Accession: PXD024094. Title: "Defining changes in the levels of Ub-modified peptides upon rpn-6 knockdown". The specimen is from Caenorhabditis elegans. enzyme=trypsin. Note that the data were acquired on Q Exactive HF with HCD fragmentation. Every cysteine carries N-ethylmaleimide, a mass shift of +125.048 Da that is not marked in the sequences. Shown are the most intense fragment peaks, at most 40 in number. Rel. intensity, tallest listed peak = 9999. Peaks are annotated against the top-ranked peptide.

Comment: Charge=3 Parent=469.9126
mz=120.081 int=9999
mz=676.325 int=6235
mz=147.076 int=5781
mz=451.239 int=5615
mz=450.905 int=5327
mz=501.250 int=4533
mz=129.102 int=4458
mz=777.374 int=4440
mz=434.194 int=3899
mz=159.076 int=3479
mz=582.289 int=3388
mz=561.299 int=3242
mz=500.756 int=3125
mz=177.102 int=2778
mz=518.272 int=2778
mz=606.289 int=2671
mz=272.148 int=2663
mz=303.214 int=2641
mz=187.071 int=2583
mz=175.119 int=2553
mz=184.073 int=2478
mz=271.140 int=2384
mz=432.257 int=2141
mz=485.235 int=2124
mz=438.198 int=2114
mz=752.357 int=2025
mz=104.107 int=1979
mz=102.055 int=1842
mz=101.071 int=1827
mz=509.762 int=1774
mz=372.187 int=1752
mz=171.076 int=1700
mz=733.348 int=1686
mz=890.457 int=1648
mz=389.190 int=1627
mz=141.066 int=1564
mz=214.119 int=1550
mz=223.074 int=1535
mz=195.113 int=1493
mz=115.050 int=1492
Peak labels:
| m/z | ion |
|---|---|
| 175.12 | y1 +R |
| 303.21 | y2 +K |
| 432.26 | y3 +E |
| 561.30 | y4 +E |
| 676.33 | y5 +D |
| 777.37 | y6 +T |
| 389.19 | y6 2+ |
| 890.46 | y7 +L |
| 509.76 | y8 2+ +Q |
| 518.27 | b3 +FK[+114.0429]Q |
| 272.15 | y4-H2O 2+ |
| 500.76 | y8-H2O 2+ |
| 501.25 | b3-NH3 |
| 101.07 | Q immonium |
| 102.06 | E immonium |
| 120.08 | F immonium |
Sequences that fit:
  FK[+114.0429]QLTDEEKR (prob. 0.99)
Mods: a diglycine remnant of ubiquitin on K2
Formula: C60H98N18O21
Calculated mass: 1406.7154 Da
Error: +0.4 ppm
Share of listed intensity explained: 45%
Backbone bonds with an ion: 8 of 9
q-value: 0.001
Source protein: Intermediate filament protein ifb-1 (ifb-1, Q19289)
Location: 205-214
Protein's organism: Caenorhabditis elegans